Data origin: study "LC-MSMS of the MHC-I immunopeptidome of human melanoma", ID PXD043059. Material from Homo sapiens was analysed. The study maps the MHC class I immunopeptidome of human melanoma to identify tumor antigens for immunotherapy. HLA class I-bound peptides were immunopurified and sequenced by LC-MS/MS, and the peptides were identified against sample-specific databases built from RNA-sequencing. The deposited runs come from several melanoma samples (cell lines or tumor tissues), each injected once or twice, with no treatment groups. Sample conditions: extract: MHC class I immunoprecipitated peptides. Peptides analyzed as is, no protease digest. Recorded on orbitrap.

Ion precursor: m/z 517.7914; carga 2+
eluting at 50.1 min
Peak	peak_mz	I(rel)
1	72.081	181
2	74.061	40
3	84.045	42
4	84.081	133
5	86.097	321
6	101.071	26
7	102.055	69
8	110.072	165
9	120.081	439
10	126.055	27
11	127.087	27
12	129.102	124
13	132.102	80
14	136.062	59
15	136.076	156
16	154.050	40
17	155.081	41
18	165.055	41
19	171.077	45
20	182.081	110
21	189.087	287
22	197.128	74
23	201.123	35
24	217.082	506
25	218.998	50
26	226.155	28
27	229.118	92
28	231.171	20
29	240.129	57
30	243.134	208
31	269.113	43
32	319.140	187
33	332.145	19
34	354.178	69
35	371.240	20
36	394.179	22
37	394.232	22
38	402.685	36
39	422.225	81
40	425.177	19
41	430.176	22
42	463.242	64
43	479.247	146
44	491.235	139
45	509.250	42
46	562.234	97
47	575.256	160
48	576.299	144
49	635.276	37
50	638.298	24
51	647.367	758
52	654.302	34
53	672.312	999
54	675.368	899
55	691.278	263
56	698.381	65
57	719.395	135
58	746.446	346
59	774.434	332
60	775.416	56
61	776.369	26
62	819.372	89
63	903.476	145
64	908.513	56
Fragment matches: 675.37 b6, 746.45 a7, 774.43 b7, 86.10 immonium L/I, 243.13 y2-H2O, 72.08 immonium V, 110.07 immonium H, 479.25 b4, 903.48 b8, 576.30 b5, 422.23 b3, 132.10 y1, 102.06 immonium E, 240.13 b4++, 84.05 immonium E-H2O, 101.07 immonium Q, 394.23 a3
Top candidate: RQHGPVVEL
ID confidence: 99%
Other possibilities: n/a
Modifications: none
Elemental formula: C45H75N15O13
Precursor mass error: +1.3 ppm
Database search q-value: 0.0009
Organism: Homo sapiens
Observed mass: 1033.568 Da
Stretches of unproven order: R1-H3